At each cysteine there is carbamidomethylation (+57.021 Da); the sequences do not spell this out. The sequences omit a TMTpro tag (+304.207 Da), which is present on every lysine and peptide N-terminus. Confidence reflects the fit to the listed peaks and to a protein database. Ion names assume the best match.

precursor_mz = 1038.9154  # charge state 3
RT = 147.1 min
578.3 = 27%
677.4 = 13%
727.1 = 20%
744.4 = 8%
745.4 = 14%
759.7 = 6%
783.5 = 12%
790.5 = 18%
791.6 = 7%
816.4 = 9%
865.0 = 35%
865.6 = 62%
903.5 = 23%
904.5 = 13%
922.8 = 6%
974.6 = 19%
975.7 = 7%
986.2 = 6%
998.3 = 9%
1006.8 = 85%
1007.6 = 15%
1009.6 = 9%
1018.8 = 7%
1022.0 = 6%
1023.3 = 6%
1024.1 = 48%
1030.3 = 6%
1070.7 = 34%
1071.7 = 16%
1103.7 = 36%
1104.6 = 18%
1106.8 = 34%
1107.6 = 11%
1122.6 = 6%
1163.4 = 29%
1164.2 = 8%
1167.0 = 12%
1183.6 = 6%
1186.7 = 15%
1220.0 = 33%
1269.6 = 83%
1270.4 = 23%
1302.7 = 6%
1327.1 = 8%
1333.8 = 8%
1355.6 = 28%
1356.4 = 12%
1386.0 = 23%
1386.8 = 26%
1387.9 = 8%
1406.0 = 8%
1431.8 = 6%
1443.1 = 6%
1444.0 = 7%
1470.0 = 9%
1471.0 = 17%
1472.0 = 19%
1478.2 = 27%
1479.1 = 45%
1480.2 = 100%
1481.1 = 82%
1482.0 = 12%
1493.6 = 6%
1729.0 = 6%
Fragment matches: 783.5: y7, 727.1: y13^2, 1729.0: y15, 865.0: y15^2, 1006.8: y18^2, 1106.8: y20^2, 1163.4: y21^2, 1220.0: y22^2, 1269.6: y23^2, 1327.1: y24^2, 1355.6: y25^2, 578.3: b3, 677.4: b4, 790.5: b5, 903.5: b6, 974.6: b7, 1103.7: b8, 1386.8: b11, 1167.0: b19^2, 1386.0: b23^2, 1471.0: b25^2, 1009.6: y9-17, 1122.6: y10-17, 1183.6: b9-17, 904.5: b6 iso1, 975.7: b7 iso1, 1104.6: b8 iso1, 1387.9: b11 iso1
Best match: TGDVLLAEPADFESLLLSRPVLEGLR, firm, 99%
Modified residues: only the fixed ones
Chemical formula: C134[13C]7H233N33[15N]2O43
Error: -1.7 ppm
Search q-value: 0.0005
Species: Homo sapiens
Precursor neutral mass: 3113.724 Da

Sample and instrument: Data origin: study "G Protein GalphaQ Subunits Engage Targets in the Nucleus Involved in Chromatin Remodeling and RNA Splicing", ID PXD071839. Sample organism: Homo sapiens. Sample conditions: strain: HEK293A; material: cells; extract: streptavidin pulldown of biotinylated proteins; multiplexed conditions: Galphaq(Q209L)-TurboID, Galphaq(wild type)-TurboID, TurboID-CaaX control. The enzyme used for digestion was trypsin. Instrument and fragmentation method: Orbitrap Fusion, CID. Fragment tolerance: 0.5 m/z.